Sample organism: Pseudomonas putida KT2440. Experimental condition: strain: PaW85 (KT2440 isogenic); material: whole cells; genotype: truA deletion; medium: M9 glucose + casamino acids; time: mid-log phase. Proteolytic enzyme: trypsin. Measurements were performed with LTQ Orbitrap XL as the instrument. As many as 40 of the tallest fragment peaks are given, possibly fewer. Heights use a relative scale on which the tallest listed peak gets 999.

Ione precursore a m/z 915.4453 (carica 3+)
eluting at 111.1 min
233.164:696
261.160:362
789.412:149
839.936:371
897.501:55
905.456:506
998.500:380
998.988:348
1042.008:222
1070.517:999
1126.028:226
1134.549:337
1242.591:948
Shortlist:
  IFSEQGSWMTGADVEGGNKGHRPGVK 90%
Mods: none | Backbone bonds with an ion: 8 of 25 | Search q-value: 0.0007 | Order taken from the database: I1-F2, S3-E4, G11-K26
Ions assigned: a2 233.164, b2 261.160, y16²⁺ 789.412, y17²⁺ 839.936, y18²⁺ 905.456, y19²⁺ 998.500, y20²⁺ 1042.008, y21²⁺ 1070.517, y22-NH3²⁺ 1126.028, y22²⁺ 1134.549, y24²⁺ 1242.591